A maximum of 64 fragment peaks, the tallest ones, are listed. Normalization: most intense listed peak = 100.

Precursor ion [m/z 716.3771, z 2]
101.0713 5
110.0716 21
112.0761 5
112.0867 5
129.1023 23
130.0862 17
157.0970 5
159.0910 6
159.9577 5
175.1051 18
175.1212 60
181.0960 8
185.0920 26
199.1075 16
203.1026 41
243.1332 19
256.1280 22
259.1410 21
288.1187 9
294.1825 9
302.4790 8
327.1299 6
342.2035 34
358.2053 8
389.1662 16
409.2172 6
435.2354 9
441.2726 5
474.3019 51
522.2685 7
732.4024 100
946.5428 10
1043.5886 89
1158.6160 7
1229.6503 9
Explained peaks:
mz,ion
175.1212,y1 +R
435.2354,y3 +PY
522.2685,y4 +S
732.4024,y6 +PL
946.5428,y8 +TL
1043.5886,y9 +P
1158.6160,y10 +D
1229.6503,y11 +A
203.1026,b2 +TT
389.1662,b4 +AD
185.0920,b2-18
256.1280,b3-18
175.1051,a2
181.0960,internal PT-18
199.1075,internal PT
288.1187,internal TAD
112.0867,R-17 immonium
Top candidate: TTADPTLPLSPYR
Probability: 99%
Alternatives: none close
Modifications: none
Molecular formula: C64H102N16O21
Theoretical neutral mass: 1430.7405 Da
Error: -0.6 ppm
Intensity explained: 64%
Backbone bonds with an ion: 8 of 12
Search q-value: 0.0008
Protein match: Type I pantothenate kinase (coaA, A0ACD4B8N1)
Position in protein: 5-17
Precursor neutral mass: 1430.740 Da
Order not fixed by the main ion series: T6-L7, P8-L9, P11-Y12

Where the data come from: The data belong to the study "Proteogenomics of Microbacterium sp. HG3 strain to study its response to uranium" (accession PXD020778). This one is from Microbacterium sp. The sample: strain: HG3. Protein digestion was performed with trypsin. The instrument was Q Exactive HF.